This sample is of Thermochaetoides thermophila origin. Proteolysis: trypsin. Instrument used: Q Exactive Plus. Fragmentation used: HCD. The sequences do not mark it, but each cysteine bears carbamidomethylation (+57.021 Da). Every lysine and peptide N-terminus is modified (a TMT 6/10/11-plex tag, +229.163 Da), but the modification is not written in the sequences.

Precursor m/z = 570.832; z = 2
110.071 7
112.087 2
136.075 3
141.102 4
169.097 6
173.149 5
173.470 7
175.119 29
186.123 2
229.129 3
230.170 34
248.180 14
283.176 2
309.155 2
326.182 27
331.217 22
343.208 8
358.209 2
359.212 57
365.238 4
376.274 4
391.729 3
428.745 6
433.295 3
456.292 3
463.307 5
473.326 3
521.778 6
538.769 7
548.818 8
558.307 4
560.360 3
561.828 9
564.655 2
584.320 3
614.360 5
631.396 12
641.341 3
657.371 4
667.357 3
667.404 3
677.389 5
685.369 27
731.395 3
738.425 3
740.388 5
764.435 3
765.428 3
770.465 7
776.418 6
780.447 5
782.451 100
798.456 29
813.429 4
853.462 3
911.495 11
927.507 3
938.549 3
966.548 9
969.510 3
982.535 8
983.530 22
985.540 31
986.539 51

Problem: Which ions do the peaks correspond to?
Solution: 112.09 -> imm R-NH3 | 141.10 -> int. PA-CO | 169.10 -> int. PA | 175.12 -> y1+ | 229.13 -> y2-NH3+ | 230.17 -> intact tag | 326.18 -> y3-NH3+ | 331.22 -> a1+ | 343.21 -> y3+ | 359.21 -> b1+ | 391.73 -> y8++ | 456.29 -> y4+ | 561.83 -> prec-H2O++ | 584.32 -> b4+ | 614.36 -> y6+ | 657.37 -> a5+ | 667.36 -> b5-H2O+ | 685.37 -> b5+ | 764.44 -> y8-H2O+ | 765.43 -> y8-NH3+ | 770.47 -> a6+ | 780.45 -> b6-H2O+ | 782.45 -> y8+ | 798.46 -> b6+ | 938.55 -> a8+ | 966.55 -> b8+

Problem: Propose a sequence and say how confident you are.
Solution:
1) EPAGTIPAR, probability 0.99

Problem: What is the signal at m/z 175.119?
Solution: You are looking at y1+ at m/z 175.119, which corresponds to the last residue (R), charge 1+.

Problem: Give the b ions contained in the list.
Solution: b1, b4, b5, b6 and b8.

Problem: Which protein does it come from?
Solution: SET domain-containing protein (CTHT_0055420, G0SC03, Chaetomium thermophilum), residues 15 to 23.